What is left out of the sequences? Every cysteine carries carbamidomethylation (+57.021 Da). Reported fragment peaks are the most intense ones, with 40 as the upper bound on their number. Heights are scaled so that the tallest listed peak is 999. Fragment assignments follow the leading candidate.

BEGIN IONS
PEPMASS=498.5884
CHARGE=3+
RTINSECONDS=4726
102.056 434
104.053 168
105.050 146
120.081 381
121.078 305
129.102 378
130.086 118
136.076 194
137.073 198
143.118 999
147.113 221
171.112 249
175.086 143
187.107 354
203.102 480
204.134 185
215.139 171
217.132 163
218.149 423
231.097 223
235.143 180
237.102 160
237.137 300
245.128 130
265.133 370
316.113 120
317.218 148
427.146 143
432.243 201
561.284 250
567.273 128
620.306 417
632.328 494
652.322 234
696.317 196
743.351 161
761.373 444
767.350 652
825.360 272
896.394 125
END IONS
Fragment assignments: 102.056 = imm. E, 120.081 = imm. F, 129.102 = y1-H2O, 130.086 = y1-NH3, 147.113 = y1, 218.149 = y2, 316.113 = int(AED), 317.218 = y3, 432.243 = y4, 561.284 = y5, 620.306 = b6, 632.328 = y6, 743.351 = y7-H2O, 761.373 = y7
Peptide candidates:
#1 FKDTAGIEAEDVAK | very high, 99%
Modifications: none
Molecular formula: C65H104N16O24
Calculated monoisotopic mass: 1492.7409 Da
Share of listed intensity explained: 38%
Bonds covered: 8 of 13
Organism: Physcomitrium patens

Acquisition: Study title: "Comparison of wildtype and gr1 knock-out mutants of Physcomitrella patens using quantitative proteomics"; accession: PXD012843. Source organism: Physcomitrium patens. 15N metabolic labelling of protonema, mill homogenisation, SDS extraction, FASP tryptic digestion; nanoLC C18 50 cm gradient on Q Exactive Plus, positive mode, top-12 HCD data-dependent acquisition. The sample: material: protonema; treatment: low light; mixed genotypes: wild type background (plastid roGFP2 sensor line) and gr1 knockout. Proteins were digested with trypsin. The method of fragmentation was HCD.